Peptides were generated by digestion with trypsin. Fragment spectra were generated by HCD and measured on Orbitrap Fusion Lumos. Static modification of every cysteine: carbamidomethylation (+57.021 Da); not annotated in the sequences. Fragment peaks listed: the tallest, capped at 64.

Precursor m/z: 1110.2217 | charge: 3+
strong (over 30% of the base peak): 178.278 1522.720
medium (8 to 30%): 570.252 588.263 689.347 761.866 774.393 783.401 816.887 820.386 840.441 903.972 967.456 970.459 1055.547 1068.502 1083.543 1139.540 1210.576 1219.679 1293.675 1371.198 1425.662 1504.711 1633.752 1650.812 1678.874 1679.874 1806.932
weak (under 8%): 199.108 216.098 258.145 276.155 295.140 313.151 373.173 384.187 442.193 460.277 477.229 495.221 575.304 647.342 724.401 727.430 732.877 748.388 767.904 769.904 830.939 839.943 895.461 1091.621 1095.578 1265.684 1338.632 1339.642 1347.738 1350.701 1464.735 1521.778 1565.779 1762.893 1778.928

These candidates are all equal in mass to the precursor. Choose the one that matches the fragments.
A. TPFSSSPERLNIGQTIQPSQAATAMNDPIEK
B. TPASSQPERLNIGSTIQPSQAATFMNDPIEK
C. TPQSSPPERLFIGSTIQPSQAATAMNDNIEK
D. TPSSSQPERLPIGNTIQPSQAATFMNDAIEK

Pick D, TPSSSQPERLPIGNTIQPSQAATFMNDAIEK.

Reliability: very high, 99%
Marked peaks: b2 = 199.108 | internal SQ = 216.098 | a3 = 258.145 | y2 = 276.155 | internal SQP-H2O = 295.140 | internal SQP = 313.151 | b4 = 373.173 | internal PSQA = 384.187 | b5-H2O = 442.193 | y4 = 460.277 | b6-H2O = 570.252 | y5 = 575.304 | b6 = 588.263 | b12++ = 647.342 | y6 = 689.347 | b14++ = 732.877 | y14++ = 761.866 | b15-H2O++ = 774.393 | b15++ = 783.401 | y15-H2O++ = 816.887 | y7 = 820.386 | b16-H2O++ = 830.939 | b16++ = 839.943 | b16++ M+1 = 840.441 | b17-NH3++ = 895.461 | b17++ = 903.972 | y8 = 967.456 | b9 = 970.459 | a10 = 1055.547 | y9 = 1068.502 | b10 = 1083.543 | y10 = 1139.540 | y11 = 1210.576 | a12 = 1265.684 | b12 = 1293.675 | y12 = 1338.632 | y12 M+1 = 1339.642 | b13 = 1350.701 | y25++ = 1371.198 | y13 = 1425.662 | b14 = 1464.735 | y14-H2O = 1504.711 | y14 = 1522.720 | b15 = 1565.779 | y15-NH3 = 1633.752 | b16 = 1678.874 | b16 M+1 = 1679.874 | b17 = 1806.932